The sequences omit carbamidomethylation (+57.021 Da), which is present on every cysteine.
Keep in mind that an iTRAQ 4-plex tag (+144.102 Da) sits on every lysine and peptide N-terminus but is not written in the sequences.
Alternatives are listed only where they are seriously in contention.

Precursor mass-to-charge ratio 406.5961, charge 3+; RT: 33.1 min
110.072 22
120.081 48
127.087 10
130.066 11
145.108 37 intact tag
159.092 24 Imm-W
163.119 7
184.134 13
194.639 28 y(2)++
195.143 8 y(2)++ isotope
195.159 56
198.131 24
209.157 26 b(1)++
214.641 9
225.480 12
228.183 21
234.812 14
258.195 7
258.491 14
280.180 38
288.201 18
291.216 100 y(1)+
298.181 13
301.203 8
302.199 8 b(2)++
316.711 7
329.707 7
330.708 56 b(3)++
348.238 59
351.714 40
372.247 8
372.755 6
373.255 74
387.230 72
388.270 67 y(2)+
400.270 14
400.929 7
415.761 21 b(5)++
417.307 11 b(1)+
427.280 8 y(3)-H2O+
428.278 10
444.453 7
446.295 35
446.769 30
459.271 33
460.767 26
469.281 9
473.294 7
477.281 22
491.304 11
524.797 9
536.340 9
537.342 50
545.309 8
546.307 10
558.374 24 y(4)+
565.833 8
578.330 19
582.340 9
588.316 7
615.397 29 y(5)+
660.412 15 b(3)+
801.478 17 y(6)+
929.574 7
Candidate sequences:
1) KWGLGPK (99%)
Modified residues: only the fixed ones
Theoretical neutral mass: 1216.7657 Da
Error: +0.6 ppm
Cleavages seen: 5 of 6
Order not fixed by the main ion series: L4-G5

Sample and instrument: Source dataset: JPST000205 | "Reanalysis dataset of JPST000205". The sample was sourced from Homo sapiens. The sample: strain: HCT116; material: cells; health: colorectal cancer; itraq mix: metastatic clone (116, 117) vs non-metastatic parent clone (114, 115). The digest was prepared with trypsin. Measured on LTQ Orbitrap Velos.